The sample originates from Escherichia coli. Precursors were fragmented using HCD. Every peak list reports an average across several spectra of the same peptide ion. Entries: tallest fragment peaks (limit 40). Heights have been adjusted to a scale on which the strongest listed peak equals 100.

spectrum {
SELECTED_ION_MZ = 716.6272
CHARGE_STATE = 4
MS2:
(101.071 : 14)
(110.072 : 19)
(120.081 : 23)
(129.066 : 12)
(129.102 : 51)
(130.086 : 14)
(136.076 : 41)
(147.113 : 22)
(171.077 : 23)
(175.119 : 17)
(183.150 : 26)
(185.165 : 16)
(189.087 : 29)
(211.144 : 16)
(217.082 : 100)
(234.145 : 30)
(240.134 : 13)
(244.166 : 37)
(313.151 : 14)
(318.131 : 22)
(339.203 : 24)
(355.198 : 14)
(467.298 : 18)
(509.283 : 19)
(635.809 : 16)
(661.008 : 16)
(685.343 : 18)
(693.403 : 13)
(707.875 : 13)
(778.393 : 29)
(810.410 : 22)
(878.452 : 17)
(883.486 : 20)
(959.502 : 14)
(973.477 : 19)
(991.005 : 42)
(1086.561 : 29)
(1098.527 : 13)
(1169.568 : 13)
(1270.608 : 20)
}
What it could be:
#1 TDTPIQKVPQSISVVTAEEM[+15.9949]ALHQPK: almost certain
Modified residues: oxidation on M20
Monoisotopic mass: 2862.4797 Da
Bonds covered: 13 of 25
From protein: Ferrichrome outer membrane transporter/phage receptor (fhuA, P06971)
Fragment annotation:
mz,ion
147.11,y1 +K
244.17,y2 +P
509.28,y4 +HQ
693.40,y6 +AL
1098.53,y9 +EEM[+15.9949]
1169.57,y10 +A
1270.61,y11 +T
635.81,y11++
685.34,y12++ +V
778.39,y14++ +SV
878.45,y16++ +SI
991.01,y18++ +PQ
661.01,y18+++
217.08,b2 +TD
318.13,b3 +T
883.49,b8
129.10,y1-H2O
130.09,y1-NH3
355.20,y3-NH3
189.09,a2
183.15,PI-CO internal
211.14,PI internal
313.15,PQS internal
339.20,PIQ internal
467.30,PIQK internal
101.07,imm. Q
110.07,imm. H